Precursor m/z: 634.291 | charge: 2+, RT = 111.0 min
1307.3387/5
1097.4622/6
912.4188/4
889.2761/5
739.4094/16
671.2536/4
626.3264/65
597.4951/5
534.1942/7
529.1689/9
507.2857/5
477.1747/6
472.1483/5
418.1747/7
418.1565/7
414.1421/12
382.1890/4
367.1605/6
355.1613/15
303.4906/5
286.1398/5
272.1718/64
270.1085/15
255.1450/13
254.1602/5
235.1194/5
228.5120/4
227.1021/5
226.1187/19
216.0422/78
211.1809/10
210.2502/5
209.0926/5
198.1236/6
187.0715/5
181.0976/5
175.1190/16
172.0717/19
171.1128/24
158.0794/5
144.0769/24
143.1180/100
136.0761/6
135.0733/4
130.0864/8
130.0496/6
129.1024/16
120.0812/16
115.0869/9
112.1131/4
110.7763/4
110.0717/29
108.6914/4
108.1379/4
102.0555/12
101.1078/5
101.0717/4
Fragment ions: 143.1180 (a(2)) | 216.0422 (Imm-Y(ph)) | 626.3264 (y(5)) | 272.1718 (y(2)) | 171.1128 (b(2)) | 226.1187 (int. PQ) | 175.1190 (y(1)) | 739.4094 (y(6)) | 355.1613 (int. PQE) | 255.1450 (y(2)-NH3) | 102.0555 (Imm-E) | 414.1421 (b(3)) | 529.1689 (b(4)) | 136.0761 (Imm-Y) | 198.1236 (int. PQ-CO) | 1097.4622 (y(8)) | 472.1483 (int. LY[Phospho]D) | 209.0926 (int. EP-H2O) | 227.1021 (int. EP) | 254.1602 (y(2)-H2O) | 101.0717 (Imm-Q)
Interpretation: GLY[Phospho]DLPQEPR
Confidence in the match: almost certain, 99%
Calculated mass: 1266.5646 Da; Matched intensity: 63%; Bonds covered: 6 of 9; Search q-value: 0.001; Observed mass: 1266.567 Da

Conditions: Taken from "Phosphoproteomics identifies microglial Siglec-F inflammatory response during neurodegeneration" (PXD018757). The sample comes from Mus musculus. Proteins were proteolysed with trypsin. The data were collected using HCD fragmentation.